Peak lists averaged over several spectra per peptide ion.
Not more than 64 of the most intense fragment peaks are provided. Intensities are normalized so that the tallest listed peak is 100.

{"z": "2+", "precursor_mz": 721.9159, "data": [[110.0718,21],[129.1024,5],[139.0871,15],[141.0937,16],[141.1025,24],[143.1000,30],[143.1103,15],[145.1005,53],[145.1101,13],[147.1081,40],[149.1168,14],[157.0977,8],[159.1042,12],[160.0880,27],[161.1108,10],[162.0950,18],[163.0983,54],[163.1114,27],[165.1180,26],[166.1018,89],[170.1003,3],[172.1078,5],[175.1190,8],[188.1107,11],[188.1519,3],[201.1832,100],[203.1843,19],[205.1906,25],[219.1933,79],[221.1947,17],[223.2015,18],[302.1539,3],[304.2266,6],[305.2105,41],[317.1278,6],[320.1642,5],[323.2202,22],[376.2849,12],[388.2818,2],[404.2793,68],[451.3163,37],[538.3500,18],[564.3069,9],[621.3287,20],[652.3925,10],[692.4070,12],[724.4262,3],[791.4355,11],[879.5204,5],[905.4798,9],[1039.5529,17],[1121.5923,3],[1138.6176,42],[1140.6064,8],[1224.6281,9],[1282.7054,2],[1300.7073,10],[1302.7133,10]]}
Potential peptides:
1) [iTRAQ8plex]-VC[Carbamidomethyl]GVANSK[iTRAQ8plex] (99%)
Modified residues: an iTRAQ 8-plex tag on the N-terminus, carbamidomethylation on C2 and an iTRAQ 8-plex tag on K8 | Cleavages seen: 6 of 7 | Source protein: Bifunctional aspartokinase/homoserine dehydrogenase 1 (thrA, P00561) | Protein positions: 500-507 | Order not shown by the fragments: V4-A5
Fragment matches: b_1 = 404.28, cleaved tag = 305.21, y_1 = 451.32, b_3 = 621.33, y_2 = 538.35, y_7 = 1039.55, a_1 = 376.28, b_5 = 791.44, y_3 = 652.39, b_6 = 905.48, b_2 = 564.31, y_6 = 879.52

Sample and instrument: Derived from Escherichia coli. How were the ions fragmented? By HCD.